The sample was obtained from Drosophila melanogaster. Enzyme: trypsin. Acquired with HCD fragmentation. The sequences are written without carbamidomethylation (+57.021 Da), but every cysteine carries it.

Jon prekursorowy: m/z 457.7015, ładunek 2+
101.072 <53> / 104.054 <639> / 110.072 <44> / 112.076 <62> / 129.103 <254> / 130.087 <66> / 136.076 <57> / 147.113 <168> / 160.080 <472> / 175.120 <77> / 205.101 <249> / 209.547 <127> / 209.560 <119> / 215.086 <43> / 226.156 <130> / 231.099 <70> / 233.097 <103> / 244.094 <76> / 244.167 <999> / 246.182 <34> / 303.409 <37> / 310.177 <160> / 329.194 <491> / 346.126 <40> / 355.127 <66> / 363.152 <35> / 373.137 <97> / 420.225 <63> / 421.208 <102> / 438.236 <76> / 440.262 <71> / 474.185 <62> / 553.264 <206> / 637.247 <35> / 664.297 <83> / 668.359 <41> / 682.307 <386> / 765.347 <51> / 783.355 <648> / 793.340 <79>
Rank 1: MTEDQYK
How sure: 0.99
Mods: none | Theoretical neutral mass: 913.3851 Da | Precursor error: +3.6 ppm | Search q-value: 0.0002 | Source protein: Glycine cleavage system H protein, mitochondrial (ppl, Q9U616) | Protein positions: 150-156 | Neutral mass: 913.388 Da | Specificity: one end was not made by the enzyme
Identified fragments:
m/z 147.113: y1
m/z 310.177: y2
m/z 438.236: y3
m/z 553.264: y4
m/z 682.307: y5
m/z 783.355: y6
m/z 233.097: b2
m/z 129.103: y1-H2O
m/z 130.087: y1-NH3
m/z 420.225: y3-H2O
m/z 421.208: y3-NH3
m/z 664.297: y5-H2O
m/z 765.347: y6-H2O
m/z 215.086: b2-H2O
m/z 205.101: a2
m/z 231.099: internal TE
m/z 244.094: internal DQ
m/z 346.126: internal TED
m/z 355.127: internal EDQ-H2O
m/z 373.137: internal EDQ
m/z 474.185: internal TEDQ
m/z 101.072: imm Q
m/z 104.054: imm M
m/z 136.076: imm Y